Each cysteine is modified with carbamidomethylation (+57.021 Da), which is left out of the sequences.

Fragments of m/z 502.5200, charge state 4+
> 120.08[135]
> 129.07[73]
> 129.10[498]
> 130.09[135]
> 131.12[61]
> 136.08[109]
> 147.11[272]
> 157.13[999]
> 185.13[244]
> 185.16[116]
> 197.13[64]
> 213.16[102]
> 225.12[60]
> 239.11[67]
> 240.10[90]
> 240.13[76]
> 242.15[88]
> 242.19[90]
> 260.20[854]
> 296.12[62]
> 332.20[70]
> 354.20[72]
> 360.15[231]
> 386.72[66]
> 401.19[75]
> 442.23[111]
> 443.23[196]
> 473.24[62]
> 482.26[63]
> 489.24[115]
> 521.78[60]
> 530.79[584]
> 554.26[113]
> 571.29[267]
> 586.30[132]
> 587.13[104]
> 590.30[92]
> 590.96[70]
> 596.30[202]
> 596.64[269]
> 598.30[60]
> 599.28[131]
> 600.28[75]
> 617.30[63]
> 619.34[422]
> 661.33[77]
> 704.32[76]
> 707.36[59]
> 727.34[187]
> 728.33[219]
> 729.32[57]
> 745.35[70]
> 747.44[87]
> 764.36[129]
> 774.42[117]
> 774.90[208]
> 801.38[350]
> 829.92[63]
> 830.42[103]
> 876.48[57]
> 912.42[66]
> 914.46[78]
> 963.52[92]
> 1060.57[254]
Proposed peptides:
1) ALQQYTLEPSEKPFDLK (good)
Modifications: none
Formula: C92H143N21O29
Monoisotopic mass: 2006.0361 Da
Precursor error: +7.4 ppm
Matched intensity: 57%
Residues the ladder does not order: A1-L2, Q3-E8, P13-D15
Interpreted peaks:
- 120.08: immonium F
- 129.10: y1-H2O+
- 130.09: y1-NH3+
- 136.08: immonium Y
- 147.11: y1+
- 157.13: a2+
- 185.13: b2+
- 242.15: internal LQ
- 242.19: y2-H2O+
- 260.20: y2+
- 354.20: y9+++
- 360.15: internal PFD
- 442.23: internal PSEK
- 473.24: internal PFDL
- 482.26: y8++
- 521.78: y9-H2O++
- 530.79: y9++
- 586.30: b5-H2O+
- 619.34: y5+
- 747.44: y6+
- 774.90: y13-H2O++
- 876.48: y7+
- 963.52: y8+
- 1060.57: y9+

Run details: The sample was obtained from Homo sapiens. Peptides were generated by digestion with trypsin. Peptides were fragmented with HCD.